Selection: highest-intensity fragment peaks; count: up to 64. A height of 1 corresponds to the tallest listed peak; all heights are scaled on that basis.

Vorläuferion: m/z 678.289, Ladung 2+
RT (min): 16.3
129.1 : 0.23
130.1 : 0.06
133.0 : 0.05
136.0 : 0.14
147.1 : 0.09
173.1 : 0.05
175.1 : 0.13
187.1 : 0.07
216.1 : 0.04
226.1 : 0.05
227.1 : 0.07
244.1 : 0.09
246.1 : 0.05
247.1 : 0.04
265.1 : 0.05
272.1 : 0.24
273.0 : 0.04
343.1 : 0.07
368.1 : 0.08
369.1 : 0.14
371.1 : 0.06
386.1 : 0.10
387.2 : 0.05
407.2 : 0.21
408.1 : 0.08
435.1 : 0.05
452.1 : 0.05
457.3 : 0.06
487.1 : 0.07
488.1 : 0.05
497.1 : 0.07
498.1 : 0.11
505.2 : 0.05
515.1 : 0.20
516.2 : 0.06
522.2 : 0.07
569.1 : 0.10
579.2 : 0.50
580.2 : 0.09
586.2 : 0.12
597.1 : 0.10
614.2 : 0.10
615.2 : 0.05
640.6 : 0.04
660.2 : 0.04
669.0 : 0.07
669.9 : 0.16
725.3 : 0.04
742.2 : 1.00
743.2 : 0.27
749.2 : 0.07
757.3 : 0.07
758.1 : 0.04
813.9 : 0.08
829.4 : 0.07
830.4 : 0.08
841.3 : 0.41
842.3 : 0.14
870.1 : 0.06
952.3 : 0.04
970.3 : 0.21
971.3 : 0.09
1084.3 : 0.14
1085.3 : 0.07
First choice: C(pyrocam)KNEVYGDMTR
Confidence: 75%
Matched peaks: imm Y at 136.0; y1 at 175.1; a2 at 244.1; b2 at 272.1; b3-H2O at 368.1; b3-NH3 at 369.1; b3 at 386.1; y3 at 407.2; y3 M+1 at 408.1; a4 at 487.1; b4-H2O at 497.1; b4-NH3 at 498.1; y4-NH3 at 505.2; b4 at 515.1; b4 M+1 at 516.2; y4 at 522.2; y5 at 579.2; y5 M+1 at 580.2; b5-NH3 at 597.1; b5 at 614.2; b5 M+1 at 615.2; y6-NH3 at 725.3; y6 at 742.2; y6 M+1 at 743.2; a6 at 749.2; y7 at 841.3; y7 M+1 at 842.3; y8-H2O at 952.3; y8 at 970.3; y8 M+1 at 971.3; y9 at 1084.3; y9 M+1 at 1085.3

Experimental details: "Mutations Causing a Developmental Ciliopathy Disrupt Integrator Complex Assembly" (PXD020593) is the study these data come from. Species listed for the study: Drosophila melanogaster and Homo sapiens. Experimental condition: strain: S2. enzyme=trypsin. Spectra from Orbitrap Fusion. Fragment masses are of low resolution, good to about 0.5 m/z.